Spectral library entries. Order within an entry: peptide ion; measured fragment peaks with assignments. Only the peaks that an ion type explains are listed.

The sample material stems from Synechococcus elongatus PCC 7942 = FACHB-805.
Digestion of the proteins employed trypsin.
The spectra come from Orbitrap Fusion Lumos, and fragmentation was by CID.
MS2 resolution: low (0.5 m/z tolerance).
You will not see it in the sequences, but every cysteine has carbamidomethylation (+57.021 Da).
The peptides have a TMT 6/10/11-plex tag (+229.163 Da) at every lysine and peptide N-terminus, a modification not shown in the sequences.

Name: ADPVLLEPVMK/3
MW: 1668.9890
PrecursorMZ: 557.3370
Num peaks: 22
352.3 100 y4 2+
376.3 22 y1
416.9 7 y5 2+
419.7 44 b6 2+
473.5 7 y6 2+
484.4 75 b7 2+
507.4 25 y2
508.5 3 y2 iso1
513.4 3 b3
533.0 6 b8 2+
582.4 14 b9 2+
606.5 5 y3
612.4 11 b4
647.8 11 b10 2+
703.5 82 y4
704.5 17 y4 iso1
725.5 29 b5
726.6 5 b5 iso1
832.6 3 y5
838.6 9 b6
967.7 45 b7
968.7 11 b7 iso1
Est. probability: 0.99

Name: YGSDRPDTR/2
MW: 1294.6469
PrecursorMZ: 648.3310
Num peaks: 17
276.2 55 y2
393.2 2 b1
450.3 1 b2
470.2 3 y4-H2O
488.3 11 y4
489.3 2 y4 iso1
537.3 3 b3
626.3 27 y5-H2O
627.4 13 y5-H2O iso1
639.5 100 parent-H2O 2+
652.3 13 b4
653.3 6 b4 iso1
808.4 5 b5
1002.5 3 b7-H2O
1020.5 88 b7
1021.5 39 b7 iso1
1121.6 2 b8
Est. probability: 0.99

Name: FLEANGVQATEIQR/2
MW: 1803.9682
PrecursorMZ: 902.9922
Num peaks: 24
377.3 41 b1
416.3 23 y3
472.4 18 b2-H2O
490.5 24 b2
591.4 22 a3
619.5 76 b3
620.5 23 b3 iso1
658.5 51 y12 2+
690.5 27 b4
804.6 30 b5
805.5 20 b5 iso1
828.5 22 y7-NH3
845.6 28 y7
861.6 29 b6
894.3 100 parent-H2O 2+
960.7 38 b7
1001.8 43 y9
1115.8 31 y10
1186.7 59 y11
1187.8 38 y11 iso1
1315.8 29 y12
1428.8 35 y13
1429.9 24 y13 iso1
1631.0 18 b13
Est. probability: 0.99

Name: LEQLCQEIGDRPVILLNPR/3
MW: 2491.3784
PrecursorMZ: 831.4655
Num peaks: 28
472.4 12 b2
539.6 100 y9 2+
594.5 13 y5-H2O or y15 3+
595.4 14 y5-NH3
600.4 19 b3
612.5 10 y5
682.2 84 y12 2+
713.5 24 b4
725.5 13 y6
786.7 43 b11 2+
873.6 13 b5
884.8 11 b13 2+
890.8 14 y15 2+
921.7 67 y8
922.7 35 y8 iso1
941.0 16 b14 2+
947.2 17 y16 2+
997.9 27 b15 2+
1001.5 10 b6
1011.0 16 y17 2+
1054.4 31 b16 2+
1075.8 36 y18 2+
1111.4 62 b17 2+
1130.6 34 b7
1159.9 12 b18 2+
1243.7 10 b8
1415.7 27 b10
1416.7 19 b10 iso1
Est. probability: 0.99

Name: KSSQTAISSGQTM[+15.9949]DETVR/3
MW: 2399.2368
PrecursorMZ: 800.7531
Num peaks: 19
375.2 6 y3
504.4 24 y4
531.5 76 b6 2+
588.0 100 b7 2+
619.3 7 y5
631.6 51 b8 2+
675.1 18 b9 2+
766.2 10 y6
818.2 7 b12 2+
867.5 13 y7
949.1 23 b14 2+
1013.6 10 b15 2+
1052.5 15 y9
1053.5 9 y9 iso1
1139.6 14 y10
1140.6 10 y10 iso1
1226.5 31 y11
1227.6 19 y11 iso1
1339.6 8 y12
Est. probability: 0.99